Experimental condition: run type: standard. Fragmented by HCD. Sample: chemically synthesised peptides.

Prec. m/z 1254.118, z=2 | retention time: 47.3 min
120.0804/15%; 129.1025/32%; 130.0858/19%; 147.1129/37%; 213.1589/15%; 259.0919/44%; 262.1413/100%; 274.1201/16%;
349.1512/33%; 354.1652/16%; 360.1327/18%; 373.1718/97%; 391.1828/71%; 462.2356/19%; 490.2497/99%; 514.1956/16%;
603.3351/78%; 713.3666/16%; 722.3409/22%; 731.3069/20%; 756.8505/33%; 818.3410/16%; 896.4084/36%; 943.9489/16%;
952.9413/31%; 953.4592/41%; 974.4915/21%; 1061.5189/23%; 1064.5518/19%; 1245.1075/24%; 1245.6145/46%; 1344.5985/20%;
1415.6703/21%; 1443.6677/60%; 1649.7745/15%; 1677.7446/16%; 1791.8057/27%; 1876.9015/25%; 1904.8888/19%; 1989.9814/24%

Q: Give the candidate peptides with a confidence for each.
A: EELC[Carbamidomethyl]AQSPRC[Carbamidomethyl]LVSFNILVEDK (99%)

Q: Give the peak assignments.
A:
262.14  y2
490.25  y4
373.17  y3-H2O
603.34  y5
391.18  y3
1443.67  b12
1245.61  prec-NH3^2
259.09  b2
147.11  y1
896.41  b15^2
756.85  b13-H2O^2
349.15  int SFN
129.10  y1-H2O
952.94  b16^2
1791.81  b15
1876.90  a16
1245.11  prec-H2O^2
722.34  b12^2
1415.67  a12
1344.60  b11
731.31  b6
462.24  int SFNI
1064.55  y9
130.09  y1-NH3
1904.89  b16
360.13  int C[Carbamidomethyl]AQ
818.34  b7
943.95  b16-H2O^2
354.17  b3-H2O
274.12  int LC[Carbamidomethyl]
514.20  b4-H2O
1677.74  b14
120.08  imm F
213.16  int LV
1649.77  a14

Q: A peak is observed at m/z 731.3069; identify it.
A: The annotation at m/z 731.3069 is b6, which stands for the first 6 residues (EELCAQ), charge 1+.

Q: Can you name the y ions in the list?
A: y1, y2, y3, y4, y5 and y9.